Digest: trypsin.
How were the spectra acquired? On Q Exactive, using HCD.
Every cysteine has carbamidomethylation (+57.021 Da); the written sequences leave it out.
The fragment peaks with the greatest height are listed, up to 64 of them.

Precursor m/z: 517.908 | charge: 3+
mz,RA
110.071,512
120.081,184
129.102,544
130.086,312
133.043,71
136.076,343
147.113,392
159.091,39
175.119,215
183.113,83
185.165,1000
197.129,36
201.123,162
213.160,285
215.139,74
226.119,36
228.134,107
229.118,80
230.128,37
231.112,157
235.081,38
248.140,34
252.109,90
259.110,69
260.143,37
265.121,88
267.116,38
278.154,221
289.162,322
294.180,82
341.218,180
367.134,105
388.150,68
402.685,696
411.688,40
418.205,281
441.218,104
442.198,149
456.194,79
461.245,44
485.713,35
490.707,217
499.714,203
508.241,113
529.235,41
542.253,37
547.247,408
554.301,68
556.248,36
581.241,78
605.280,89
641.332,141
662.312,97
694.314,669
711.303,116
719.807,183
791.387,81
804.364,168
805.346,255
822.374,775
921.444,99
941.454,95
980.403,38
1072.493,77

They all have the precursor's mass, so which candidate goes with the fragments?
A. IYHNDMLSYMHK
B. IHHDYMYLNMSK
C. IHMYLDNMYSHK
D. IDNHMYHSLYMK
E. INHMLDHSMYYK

The answer is D, IDNHMYHSLYMK.

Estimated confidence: 99%
Annotated peaks:
y1 147.113
y2 278.154
y3 441.218
y4 554.301
y5 641.332
y7 941.454
y8 1072.493
y9^2 605.280
y11^2 719.807
b2 229.118
b7^2 456.194
b8^2 499.714
b9^2 556.248
y1-H2O 129.102
y1-NH3 130.086
y2-H2O 260.143
y11-NH3^2 711.303
b8-H2O 980.403
b8-H2O^2 490.707
b9-H2O^2 547.247
a2 201.123
internal DNH 367.134
immonium H 110.071
immonium Y 136.076
Looks chimeric with: LVQFEEGGR/2 at m/z 517.77, with y1 175.119, b2 213.160, y3 289.162, b3 341.218, y4 418.205, y6 694.314, y7 822.374, y8 921.444